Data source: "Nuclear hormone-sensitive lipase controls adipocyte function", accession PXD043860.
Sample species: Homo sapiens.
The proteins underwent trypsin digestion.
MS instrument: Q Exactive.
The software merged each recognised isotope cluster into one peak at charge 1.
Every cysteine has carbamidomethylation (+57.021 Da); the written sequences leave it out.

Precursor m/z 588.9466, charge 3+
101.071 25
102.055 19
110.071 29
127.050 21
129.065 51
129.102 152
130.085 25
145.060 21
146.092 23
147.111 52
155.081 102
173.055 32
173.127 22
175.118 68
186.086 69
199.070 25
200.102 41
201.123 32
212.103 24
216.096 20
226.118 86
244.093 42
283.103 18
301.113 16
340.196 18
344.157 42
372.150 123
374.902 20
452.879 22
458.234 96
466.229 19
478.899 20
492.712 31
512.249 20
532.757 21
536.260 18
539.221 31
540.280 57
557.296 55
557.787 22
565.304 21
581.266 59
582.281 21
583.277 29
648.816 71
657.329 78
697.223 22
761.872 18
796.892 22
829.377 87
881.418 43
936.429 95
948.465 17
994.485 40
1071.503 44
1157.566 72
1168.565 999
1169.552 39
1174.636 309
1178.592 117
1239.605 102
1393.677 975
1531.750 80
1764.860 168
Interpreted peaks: [(175.118, "y1 +R"), (458.234, "y4 +PGE"), (657.329, "y7 +AGA"), (829.377, "y9 +GD"), (536.260, "y12^2 +GGK"), (1168.565, "y13 +P"), (1239.605, "y14 +A"), (648.816, "y15^2 +G"), (1393.677, "y16 +P"), (796.892, "y19^2 +AGA"), (173.055, "b2 +GD"), (244.093, "b3 +A"), (301.113, "b4 +G"), (372.150, "b5 +A"), (344.157, "y3-NH3"), (512.249, "y5-NH3"), (283.103, "b4-H2O"), (581.266, "b15-H2O^2"), (145.060, "a2"), (216.096, "a3"), (101.071, "internal-AG-CO"), (129.065, "internal-AG"), (155.081, "internal-PG"), (200.102, "internal-AGA"), (212.103, "internal-PGG"), (226.118, "internal-GAP"), (340.196, "internal-PGGK"), (102.055, "E immonium")]
Assignment: GDAGAPGAPGGKGDAGAPGER
Confidence: near certain, 99%
Modifications: none
Formula: C71H113N25O28
Calculated mass: 1763.8187 Da
Error: -0.4 ppm
Share of listed intensity explained: 63%
Cleavages seen: 12 of 20
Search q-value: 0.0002
Species: Homo sapiens
Measured neutral mass: 1763.818 Da
Order not fixed by the main ion series: G1-D2, G10-K12, G13-D14, A15-A17, P18-E20